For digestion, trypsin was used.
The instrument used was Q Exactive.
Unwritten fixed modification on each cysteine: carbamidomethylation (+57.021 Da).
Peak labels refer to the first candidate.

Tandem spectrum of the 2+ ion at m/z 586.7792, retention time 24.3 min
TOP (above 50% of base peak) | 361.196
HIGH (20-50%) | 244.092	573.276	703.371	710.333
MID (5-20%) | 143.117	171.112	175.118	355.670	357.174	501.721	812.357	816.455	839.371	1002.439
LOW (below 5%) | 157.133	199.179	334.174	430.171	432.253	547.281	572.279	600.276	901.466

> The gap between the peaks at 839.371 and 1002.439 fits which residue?
The gap amounts to 163.068; the matching residue is tyrosine (Y) at residue mass 163.063.

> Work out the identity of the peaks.
mz,ion
143.12,a2
171.11,b2
175.12,y1
334.17,b3
355.67,y5(2+)
361.20,y2
430.17,internal YEH
501.72,y7(2+)
572.28,a5
573.28,y4
600.28,b5
710.33,y5
812.36,b7
839.37,y6
1002.44,y7

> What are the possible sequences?
AVYEHPDWR
Match confidence: 0.99

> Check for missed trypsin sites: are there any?
No site was missed.

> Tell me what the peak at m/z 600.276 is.
m/z 600.276 is due to b5, that is, the first 5 residues (AVYEH), charge 1+.

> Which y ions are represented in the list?
y1, y2, y4, y5, y6 and y7.